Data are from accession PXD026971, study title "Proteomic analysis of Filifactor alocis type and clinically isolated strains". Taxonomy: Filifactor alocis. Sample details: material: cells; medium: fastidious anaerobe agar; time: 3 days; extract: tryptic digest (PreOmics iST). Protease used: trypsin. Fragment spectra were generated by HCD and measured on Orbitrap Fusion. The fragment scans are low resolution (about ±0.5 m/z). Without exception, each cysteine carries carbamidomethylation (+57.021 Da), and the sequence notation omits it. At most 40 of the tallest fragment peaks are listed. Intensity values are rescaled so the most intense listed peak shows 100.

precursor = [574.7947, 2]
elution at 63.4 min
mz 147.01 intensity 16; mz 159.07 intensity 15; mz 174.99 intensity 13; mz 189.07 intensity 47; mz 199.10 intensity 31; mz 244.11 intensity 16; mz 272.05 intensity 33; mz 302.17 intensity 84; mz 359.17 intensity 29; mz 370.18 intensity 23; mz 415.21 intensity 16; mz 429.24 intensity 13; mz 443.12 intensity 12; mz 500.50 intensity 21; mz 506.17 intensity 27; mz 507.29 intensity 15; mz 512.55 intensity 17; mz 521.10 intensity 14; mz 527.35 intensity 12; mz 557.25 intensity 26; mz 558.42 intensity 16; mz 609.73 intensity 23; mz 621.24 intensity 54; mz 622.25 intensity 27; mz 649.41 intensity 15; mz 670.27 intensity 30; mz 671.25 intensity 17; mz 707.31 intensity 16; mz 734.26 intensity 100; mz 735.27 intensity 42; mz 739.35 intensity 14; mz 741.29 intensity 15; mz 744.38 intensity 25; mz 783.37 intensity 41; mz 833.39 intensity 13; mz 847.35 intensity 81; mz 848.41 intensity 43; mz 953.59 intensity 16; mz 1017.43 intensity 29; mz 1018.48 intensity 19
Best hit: MGILLDM(ox)SPR (confident, 99%)
Mods: oxidation on M7
Calculated monoisotopic mass: 1147.5730 Da
Explained intensity: 58%
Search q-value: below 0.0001
Taxon: Filifactor alocis
Peak labels:
174.99,y1
189.07,b2
272.05,y2
302.17,b3
359.17,y3
415.21,b4
506.17,y4
621.24,y5
622.25,y5 isotope
734.26,y6
735.27,y6 isotope
847.35,y7
848.41,y7 isotope
1017.43,y9
1018.48,y9 isotope